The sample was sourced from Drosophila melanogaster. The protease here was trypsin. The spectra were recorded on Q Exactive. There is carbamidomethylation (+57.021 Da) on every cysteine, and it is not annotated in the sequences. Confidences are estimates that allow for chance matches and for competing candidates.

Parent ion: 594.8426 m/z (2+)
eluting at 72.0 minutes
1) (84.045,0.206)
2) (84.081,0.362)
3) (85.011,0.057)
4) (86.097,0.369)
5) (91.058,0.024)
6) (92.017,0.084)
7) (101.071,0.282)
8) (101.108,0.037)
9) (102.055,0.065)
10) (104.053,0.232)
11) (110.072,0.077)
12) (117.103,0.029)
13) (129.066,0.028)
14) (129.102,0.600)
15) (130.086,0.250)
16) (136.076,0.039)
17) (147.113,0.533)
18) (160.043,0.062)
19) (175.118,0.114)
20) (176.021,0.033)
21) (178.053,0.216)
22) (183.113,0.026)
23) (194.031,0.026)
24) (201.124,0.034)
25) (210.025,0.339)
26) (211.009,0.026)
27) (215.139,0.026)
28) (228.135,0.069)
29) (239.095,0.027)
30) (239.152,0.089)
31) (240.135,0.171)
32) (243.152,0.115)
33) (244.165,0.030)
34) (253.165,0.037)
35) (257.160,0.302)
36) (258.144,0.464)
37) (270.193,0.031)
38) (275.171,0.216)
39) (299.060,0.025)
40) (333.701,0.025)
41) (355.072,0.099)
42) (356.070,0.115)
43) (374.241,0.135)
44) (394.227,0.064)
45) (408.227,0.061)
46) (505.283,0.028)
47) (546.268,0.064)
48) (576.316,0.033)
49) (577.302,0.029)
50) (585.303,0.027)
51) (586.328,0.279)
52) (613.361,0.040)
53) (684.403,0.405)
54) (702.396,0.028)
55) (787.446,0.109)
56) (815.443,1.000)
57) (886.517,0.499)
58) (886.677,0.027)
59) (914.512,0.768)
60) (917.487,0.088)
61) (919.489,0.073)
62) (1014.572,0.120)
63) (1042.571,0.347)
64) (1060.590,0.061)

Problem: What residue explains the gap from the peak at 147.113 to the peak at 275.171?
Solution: The gap amounts to 128.058; the matching residue is glutamine (Q) at residue mass 128.059.

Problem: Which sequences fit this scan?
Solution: IRELTAMVQK, 0.99

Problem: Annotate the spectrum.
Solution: immonium E-H2O at 84.045, immonium K-NH3 at 84.081, immonium L/I at 86.097, immonium Q at 101.071, immonium K at 101.108, immonium E at 102.055, immonium M at 104.053, y_1-H2O at 129.102, y_1-NH3 at 130.086, y_1 at 147.113, internal LT at 215.139, internal VQ at 228.135, b_2-NH3 at 253.165, y_2-H2O at 257.160, y_2-NH3 at 258.144, b_2 at 270.193, y_2 at 275.171, b_6-H2O^2+ at 333.701, y_3 at 374.241, b_7^2+ at 408.227, y_4 at 505.283, y_5 at 576.316, prec-NH3^2+ at 586.328, b_5 at 613.361, b_6 at 684.403, a_7 at 787.446, b_7 at 815.443, a_8 at 886.517, b_8 at 914.512, y_8 at 919.489, a_9 at 1014.572, b_9 at 1042.571